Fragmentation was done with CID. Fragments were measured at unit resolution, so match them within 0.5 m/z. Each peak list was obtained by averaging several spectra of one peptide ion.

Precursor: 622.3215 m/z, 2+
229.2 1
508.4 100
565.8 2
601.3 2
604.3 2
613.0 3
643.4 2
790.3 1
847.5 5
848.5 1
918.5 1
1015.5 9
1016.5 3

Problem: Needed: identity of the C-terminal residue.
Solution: K, that is, lysine.

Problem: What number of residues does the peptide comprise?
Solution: 11 residues.

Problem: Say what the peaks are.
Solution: y5 (643.4), y7 +GF (847.5), y8 +A (918.5), y9 +P (1015.5), y9++ (508.4), b2 +LD (229.2), b6 (601.3), y7 13C (848.5), y9 13C (1016.5)

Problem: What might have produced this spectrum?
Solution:
1. LDPAGFYIGYK (confidence 0.99)

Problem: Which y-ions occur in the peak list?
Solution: y5, y7, y8 and y9.

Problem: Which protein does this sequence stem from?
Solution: Probable proteasome subunit alpha type-1 (SPBC646.16, O94517), residues 152 to 162.